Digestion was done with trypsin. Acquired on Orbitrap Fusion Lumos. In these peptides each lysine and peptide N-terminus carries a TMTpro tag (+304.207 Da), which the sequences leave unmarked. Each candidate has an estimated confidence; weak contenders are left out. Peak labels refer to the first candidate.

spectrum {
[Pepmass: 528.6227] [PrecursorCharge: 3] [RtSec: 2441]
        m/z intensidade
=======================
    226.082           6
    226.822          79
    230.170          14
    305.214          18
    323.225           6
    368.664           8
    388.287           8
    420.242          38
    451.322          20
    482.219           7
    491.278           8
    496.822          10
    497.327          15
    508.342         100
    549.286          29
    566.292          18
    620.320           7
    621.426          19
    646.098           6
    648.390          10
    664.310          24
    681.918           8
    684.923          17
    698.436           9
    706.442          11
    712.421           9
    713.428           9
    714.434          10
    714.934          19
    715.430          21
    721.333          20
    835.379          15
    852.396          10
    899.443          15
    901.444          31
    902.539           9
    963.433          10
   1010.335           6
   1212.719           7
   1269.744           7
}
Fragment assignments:
* 305.214 = intact tag
* 420.242 = b1+
* 451.322 = y1+
* 508.342 = y2+
* 549.286 = b2+
* 621.426 = y3+
* 664.310 = b3+
* 721.333 = b4+
* 835.379 = b5+
* 963.433 = b6+
Sequence: DEN(+0.98)GNQIGK, confident
Modified residues: deamidation on N3
Molecular formula: C54[13C]14H112N14[15N]4O24
Explained intensity: 42%
Neutral mass: 1582.846 Da
Order not shown by the fragments: none